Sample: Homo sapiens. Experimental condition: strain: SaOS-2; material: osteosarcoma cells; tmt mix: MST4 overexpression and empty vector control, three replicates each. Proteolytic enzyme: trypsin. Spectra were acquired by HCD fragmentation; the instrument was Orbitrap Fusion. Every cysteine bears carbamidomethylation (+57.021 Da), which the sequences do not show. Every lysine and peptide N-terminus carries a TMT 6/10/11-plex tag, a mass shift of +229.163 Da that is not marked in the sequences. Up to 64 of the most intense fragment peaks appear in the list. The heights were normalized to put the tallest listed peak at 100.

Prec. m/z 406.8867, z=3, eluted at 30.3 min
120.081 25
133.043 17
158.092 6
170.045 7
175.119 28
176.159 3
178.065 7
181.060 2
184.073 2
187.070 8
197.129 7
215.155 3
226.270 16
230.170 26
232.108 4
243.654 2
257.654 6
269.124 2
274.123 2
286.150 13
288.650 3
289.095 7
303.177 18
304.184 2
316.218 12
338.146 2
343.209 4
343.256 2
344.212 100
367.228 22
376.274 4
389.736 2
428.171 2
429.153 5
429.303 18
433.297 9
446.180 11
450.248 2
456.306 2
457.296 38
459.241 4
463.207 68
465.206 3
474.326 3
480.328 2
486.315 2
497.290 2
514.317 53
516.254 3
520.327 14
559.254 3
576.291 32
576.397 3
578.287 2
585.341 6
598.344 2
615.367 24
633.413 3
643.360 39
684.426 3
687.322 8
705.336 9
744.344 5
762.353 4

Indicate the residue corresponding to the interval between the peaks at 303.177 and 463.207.
A residue mass of 160.031, that of cysteine (C) with carbamidomethylation, matches the observed gap of 160.030.

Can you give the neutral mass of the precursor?
From (m/z − 1.00728) × 3 we get 1217.638 Da.

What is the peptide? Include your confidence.
NLGELCQR (firm, 99%)

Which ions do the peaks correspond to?
133.043 (C(cam) immonium) | 158.092 (y1-NH3) | 175.119 (y1) | 187.070 (int(GE)) | 230.170 (whole tag) | 232.108 (y3^2) | 274.123 (int(LC)) | 286.150 (y2-NH3) | 288.650 (y4^2) | 289.095 (int(CQ)) | 303.177 (y2) | 316.218 (a1) | 344.212 (b1) | 429.303 (a2) | 446.180 (y3-NH3) | 457.296 (b2) | 463.207 (y3) | 497.290 (b3-NH3) | 514.317 (b3) | 576.291 (y4) | 615.367 (a4) | 643.360 (b4) | 687.322 (y5-H2O) | 705.336 (y5) | 744.344 (y6-H2O) | 762.353 (y6)

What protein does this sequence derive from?
Prenylated Rab acceptor protein 1 (RABAC1, Q9UI14), residues 59 to 66; the same sequence is also encoded elsewhere (other genes: 1).